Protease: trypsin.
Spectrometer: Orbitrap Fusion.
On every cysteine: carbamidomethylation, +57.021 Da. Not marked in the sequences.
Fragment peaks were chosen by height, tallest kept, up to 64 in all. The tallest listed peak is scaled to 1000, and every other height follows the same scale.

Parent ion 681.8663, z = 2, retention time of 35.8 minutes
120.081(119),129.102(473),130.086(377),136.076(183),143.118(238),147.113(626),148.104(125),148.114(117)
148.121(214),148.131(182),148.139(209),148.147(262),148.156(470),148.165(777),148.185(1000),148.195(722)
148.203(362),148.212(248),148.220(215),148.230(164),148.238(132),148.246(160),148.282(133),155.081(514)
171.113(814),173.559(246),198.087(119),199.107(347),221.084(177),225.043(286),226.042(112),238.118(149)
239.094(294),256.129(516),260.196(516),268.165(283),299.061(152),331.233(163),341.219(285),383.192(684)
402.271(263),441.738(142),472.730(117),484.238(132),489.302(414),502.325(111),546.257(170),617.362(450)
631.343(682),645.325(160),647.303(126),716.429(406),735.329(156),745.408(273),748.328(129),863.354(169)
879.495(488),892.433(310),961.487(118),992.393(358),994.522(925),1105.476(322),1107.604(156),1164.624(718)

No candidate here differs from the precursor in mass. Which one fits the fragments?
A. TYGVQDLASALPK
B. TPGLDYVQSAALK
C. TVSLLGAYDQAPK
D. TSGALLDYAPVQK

Answer: B, TPGLDYVQSAALK.

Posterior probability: 99%
Marked peaks: 147.113 = y(1), 260.196 = y(2), 331.233 = y(3), 402.271 = y(4), 489.302 = y(5), 617.362 = y(6), 716.429 = y(7), 879.495 = y(8), 994.522 = y(9), 1107.604 = y(10), 1164.624 = y(11), 631.343 = y(12)^2, 199.107 = b(2), 256.129 = b(3), 484.238 = b(5), 647.303 = b(6), 129.102 = y(1)-H2O, 130.086 = y(1)-NH3, 238.118 = b(3)-H2O, 171.113 = a(2), 155.081 = PG internal, 268.165 = PGL internal, 383.192 = PGLD internal, 546.257 = PGLDY internal, 645.325 = PGLDYV internal, 136.076 = imm(Y), 148.114 = y(1) M+1